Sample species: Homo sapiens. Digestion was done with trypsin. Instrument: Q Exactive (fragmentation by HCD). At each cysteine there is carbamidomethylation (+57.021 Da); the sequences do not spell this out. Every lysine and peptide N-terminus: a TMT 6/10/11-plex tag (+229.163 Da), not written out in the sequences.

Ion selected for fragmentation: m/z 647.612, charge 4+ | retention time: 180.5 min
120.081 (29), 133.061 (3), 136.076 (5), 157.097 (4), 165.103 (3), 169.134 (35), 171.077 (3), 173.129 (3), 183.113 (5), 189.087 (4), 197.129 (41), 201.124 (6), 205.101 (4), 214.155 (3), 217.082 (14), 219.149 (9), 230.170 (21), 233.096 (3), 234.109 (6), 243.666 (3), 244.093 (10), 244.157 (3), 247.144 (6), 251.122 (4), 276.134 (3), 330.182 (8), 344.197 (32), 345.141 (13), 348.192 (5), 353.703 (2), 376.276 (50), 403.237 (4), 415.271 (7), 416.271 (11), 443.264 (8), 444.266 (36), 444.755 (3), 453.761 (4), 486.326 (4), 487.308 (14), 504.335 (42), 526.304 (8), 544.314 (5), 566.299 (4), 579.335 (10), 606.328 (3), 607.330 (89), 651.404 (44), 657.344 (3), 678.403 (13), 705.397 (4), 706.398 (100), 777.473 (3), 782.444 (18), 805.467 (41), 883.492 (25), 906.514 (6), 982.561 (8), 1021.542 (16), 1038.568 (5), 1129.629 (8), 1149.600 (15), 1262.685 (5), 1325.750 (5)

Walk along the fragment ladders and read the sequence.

A precursor at m/z 647.612 with charge 4+ means a neutral mass of 2586.419 Da.

y series, C-terminal residue first, counted from water plus a proton (19.018):
y1 376.276: +357.258 = K(+229.16)
y2 504.335: +128.059 = Q
y3 651.404: +147.069 = F
y4 782.444: +131.040 = M
y5 883.492: +101.048 = T
y6 982.561: +99.069 = V
y7 1129.629: +147.068 = F
y9 1325.750: +196.121 = a gap, perhaps P + V
Subtract the last y ion from the whole peptide (MH+): 1261.68 = an unassigned stretch

We read the b series from the N-terminus, starting from a proton (1.007):
b2 444.266: +443.259 = a gap, perhaps D + V, after taking off the terminal +229.16
b3 607.330: +163.064 = Y
b4 706.398: +99.068 = V
b5 805.467: +99.069 = V
b6 906.514: +101.047 = T
b7 1021.542: +115.028 = D
b8 1149.600: +128.058 = Q
b9 1262.685: +113.085 = L/I

Putting the steps together: [443.259 Da]YVVTDQL[196.121 Da]FVTMFQK. This is not a full sequence. I and L are not distinguished.

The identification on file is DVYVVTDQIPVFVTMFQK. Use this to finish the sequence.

(+229.16)-DV weighs 443.258, for the gap of 443.259.
PV weighs 196.121, for the gap of 196.121.
Peptide mass: 2586.417 Da (calculated).

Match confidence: 0.99
Ion assignments:
376.28: y1
504.34: y2
651.40: y3
782.44: y4
883.49: y5
982.56: y6
1129.63: y7
1325.75: y9
444.27: b2
607.33: b3
706.40: b4
805.47: b5
906.51: b6
1021.54: b7
1149.60: b8
1262.69: b9
486.33: y2-H2O
487.31: y2-NH3
244.16: y2-NH3²⁺
416.27: a2
579.34: a3
678.40: a4
777.47: a5
169.13: internal PV-CO
173.13: internal VT-CO
183.11: internal VT-H2O
189.09: internal TD-CO
197.13: internal PV
201.12: internal VT
205.10: internal TM-CO
217.08: internal TD
219.15: internal VF-CO
233.10: internal TM
244.09: internal DQ
247.14: internal VF
276.13: internal FQ
330.18: internal FVT-H2O
344.20: internal PVF
345.14: internal TDQ
348.19: internal FVT
443.26: internal PVFV
544.31: internal PVFVT
120.08: immonium F
136.08: immonium Y
230.17: whole tag